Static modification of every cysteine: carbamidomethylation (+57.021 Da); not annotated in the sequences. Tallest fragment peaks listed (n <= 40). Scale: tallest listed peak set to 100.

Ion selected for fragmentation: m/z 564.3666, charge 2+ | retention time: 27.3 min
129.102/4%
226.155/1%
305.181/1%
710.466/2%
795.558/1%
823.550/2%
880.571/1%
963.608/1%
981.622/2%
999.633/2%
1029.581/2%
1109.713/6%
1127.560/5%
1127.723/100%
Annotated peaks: 129.102 -> y1-H2O | 305.181 -> y3 | 710.466 -> b6 | 795.558 -> a7 | 823.550 -> b7 | 880.571 -> b8 | 963.608 -> b9-H2O | 981.622 -> b9 | 1127.723 -> p
Proposed sequence: RVNKVIIGTK - 90%; alternatively KPRIISKGTK - 5%
Elemental formula: C50H94N16O13 | Calculated mass: 1126.7186 Da | Explained intensity: 88% | Bonds covered: 4 of 9 | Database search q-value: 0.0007 | From protein: Translation initiation factor eIF2B subunit beta (EIF2B2, P49770) | Observed mass: 1126.719 Da | Order not fixed by the main ion series: R1-I6

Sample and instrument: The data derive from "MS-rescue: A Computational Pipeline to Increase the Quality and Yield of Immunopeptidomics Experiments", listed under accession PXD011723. The material is from Homo sapiens. No enzymatic digestion preceded the measurement of these peptides. Data acquired on Orbitrap Fusion Lumos.